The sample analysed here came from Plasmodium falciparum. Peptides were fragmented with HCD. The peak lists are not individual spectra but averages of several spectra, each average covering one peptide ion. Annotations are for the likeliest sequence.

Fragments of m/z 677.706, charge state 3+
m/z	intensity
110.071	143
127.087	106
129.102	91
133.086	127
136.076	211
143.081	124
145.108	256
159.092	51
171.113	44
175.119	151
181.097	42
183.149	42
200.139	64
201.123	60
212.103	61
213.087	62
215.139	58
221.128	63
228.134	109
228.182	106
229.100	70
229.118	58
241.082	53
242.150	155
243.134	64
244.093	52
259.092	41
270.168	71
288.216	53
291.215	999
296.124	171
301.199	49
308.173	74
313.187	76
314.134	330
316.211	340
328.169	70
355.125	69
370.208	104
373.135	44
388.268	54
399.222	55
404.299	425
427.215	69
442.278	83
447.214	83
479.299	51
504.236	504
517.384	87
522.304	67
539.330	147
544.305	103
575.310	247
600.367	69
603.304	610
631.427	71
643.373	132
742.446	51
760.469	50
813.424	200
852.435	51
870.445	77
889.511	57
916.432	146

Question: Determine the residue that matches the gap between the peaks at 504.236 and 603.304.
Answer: Subtraction gives 99.068, which matches the residue mass of valine (V) (99.068).

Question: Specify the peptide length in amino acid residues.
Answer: Peptide length = 16 residues.

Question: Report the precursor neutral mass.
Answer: Computed: 2030.096 Da. Method: (m/z − 1.00728) × 3.

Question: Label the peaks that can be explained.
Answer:
m/z 291.215: y1
m/z 404.299: y2
m/z 517.384: y3
m/z 631.427: y4
m/z 760.469: y5
m/z 889.511: y6
m/z 447.214: b3
m/z 504.236: b4
m/z 603.304: b5
m/z 916.432: b8
m/z 575.310: a5
m/z 200.139: NL-CO internal
m/z 201.123: DI-CO internal
m/z 215.139: IE-CO internal
m/z 228.134: NL internal
m/z 229.118: DI internal
m/z 241.082: EE-H2O internal
m/z 243.134: IE internal
m/z 244.093: EN internal
m/z 259.092: EE internal
m/z 296.124: PTD-H2O internal
m/z 314.134: PTD internal
m/z 355.125: EEN-H2O internal
m/z 373.135: EEN internal
m/z 427.215: PTDI internal
m/z 145.108: cleaved tag

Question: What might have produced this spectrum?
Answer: {"(itraq4)-GMNGVPTDIIEENLIK(itraq4)": "confident"}

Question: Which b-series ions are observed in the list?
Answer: b3, b4, b5 and b8.

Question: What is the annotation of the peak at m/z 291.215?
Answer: m/z 291.215 is due to y1, that is, the last residue (K), charge 1+.